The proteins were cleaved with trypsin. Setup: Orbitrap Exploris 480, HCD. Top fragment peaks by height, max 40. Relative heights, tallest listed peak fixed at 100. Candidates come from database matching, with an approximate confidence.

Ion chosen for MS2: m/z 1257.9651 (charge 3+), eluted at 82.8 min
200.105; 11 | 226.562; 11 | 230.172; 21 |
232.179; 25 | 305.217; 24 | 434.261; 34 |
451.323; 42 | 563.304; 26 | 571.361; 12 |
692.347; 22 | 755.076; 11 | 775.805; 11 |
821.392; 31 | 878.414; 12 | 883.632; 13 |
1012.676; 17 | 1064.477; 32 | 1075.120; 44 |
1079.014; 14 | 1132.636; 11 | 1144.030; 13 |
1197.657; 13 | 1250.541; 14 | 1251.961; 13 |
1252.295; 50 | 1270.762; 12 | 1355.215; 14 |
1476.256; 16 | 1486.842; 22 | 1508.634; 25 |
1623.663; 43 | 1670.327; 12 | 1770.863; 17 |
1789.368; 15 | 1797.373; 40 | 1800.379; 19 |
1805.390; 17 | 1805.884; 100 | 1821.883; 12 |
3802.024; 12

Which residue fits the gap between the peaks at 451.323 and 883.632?
The separation is 432.309, consistent with lysine (K) with a TMTpro tag at residue mass 432.302.

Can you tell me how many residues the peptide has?
The peptide is 22 residues long.

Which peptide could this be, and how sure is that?
(tmtpro)-EEEEGGEGEEEDTK(tmtpro)ESEEEEK(tmtpro)K(tmtpro)
Estimated probability: 0.99
Also possible: none

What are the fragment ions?
tag ion	305.22
b1	434.26
y1	451.32
b2	563.30
y4²⁺	571.36
b3	692.35
b4	821.39
b5	878.41
y2	883.63
y3	1012.68
b7	1064.48
y10²⁺	1075.12
b14²⁺	1079.01
y11²⁺	1132.64
b9	1250.54
parent-H2O³⁺	1251.96
parent-NH3³⁺	1252.30
y5	1270.76
y18²⁺	1476.26
y7	1486.84
b11	1508.63
b12	1623.66

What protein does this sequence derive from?
Neurofilament light polypeptide (Nefl, P08551), residues 508 to 529.